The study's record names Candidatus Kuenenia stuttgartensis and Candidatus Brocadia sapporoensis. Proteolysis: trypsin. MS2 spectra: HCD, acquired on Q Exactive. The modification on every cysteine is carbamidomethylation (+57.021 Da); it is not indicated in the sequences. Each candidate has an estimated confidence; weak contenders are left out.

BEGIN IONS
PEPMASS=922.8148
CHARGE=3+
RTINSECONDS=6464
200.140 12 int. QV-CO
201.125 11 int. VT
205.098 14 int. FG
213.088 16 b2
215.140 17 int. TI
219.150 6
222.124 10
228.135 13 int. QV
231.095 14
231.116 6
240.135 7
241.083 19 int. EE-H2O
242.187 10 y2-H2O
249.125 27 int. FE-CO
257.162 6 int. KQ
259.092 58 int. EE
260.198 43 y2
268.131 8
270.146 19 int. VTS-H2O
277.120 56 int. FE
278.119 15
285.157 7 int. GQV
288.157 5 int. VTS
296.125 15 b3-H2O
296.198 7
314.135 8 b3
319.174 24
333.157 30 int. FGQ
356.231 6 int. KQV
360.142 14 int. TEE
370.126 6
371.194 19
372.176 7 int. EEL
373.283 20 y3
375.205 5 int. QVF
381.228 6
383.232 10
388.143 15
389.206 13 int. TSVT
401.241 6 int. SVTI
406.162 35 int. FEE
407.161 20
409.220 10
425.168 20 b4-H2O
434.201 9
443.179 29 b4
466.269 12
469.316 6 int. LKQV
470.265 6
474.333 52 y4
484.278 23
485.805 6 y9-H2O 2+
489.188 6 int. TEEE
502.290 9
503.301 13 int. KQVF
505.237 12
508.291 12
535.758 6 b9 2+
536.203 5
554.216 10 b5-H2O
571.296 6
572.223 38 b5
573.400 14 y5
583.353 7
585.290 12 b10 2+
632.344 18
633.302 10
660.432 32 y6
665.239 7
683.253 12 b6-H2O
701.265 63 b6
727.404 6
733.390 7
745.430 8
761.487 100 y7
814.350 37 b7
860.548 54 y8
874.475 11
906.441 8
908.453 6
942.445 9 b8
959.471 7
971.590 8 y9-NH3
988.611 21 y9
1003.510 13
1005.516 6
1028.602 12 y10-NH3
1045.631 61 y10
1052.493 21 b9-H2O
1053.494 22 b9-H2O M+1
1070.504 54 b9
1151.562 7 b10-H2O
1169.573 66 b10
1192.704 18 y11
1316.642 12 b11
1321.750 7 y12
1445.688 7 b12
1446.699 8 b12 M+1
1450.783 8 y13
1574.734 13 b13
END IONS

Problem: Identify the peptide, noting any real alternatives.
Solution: [-17.0265]-QTTEEELKQVFEEFGQVTSVTIIK
Match probability: 99%